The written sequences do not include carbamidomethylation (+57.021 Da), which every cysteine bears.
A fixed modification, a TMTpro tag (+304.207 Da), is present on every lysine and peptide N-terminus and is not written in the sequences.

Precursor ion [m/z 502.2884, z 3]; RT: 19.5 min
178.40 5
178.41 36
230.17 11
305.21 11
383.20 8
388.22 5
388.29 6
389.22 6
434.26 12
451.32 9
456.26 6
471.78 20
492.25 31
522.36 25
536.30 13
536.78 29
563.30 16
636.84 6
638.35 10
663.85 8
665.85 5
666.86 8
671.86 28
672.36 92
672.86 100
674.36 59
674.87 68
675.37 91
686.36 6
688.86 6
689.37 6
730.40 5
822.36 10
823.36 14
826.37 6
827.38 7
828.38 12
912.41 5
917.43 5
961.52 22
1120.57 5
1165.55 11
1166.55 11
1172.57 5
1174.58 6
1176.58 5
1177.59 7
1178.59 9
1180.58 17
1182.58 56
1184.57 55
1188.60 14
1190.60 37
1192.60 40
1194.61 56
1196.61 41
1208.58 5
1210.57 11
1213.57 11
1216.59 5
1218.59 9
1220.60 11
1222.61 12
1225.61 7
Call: EELVADAK with a sodium ion in place of a proton (+21.982 Da); the site is not settled
Estimated confidence: 0.40
Neutral mass: 1503.843 Da
Ions assigned: 305.21 -> intact tag; 434.26 -> b1; 451.32 -> y1; 471.78 -> y6++; 522.36 -> y2; 536.30 -> y7++; 563.30 -> b2; 730.40 -> y4

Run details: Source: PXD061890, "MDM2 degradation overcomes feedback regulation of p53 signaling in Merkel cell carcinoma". The specimen is from Homo sapiens. The proteins were cleaved with trypsin. MS instrument: Orbitrap Fusion Lumos | fragmentation: HCD.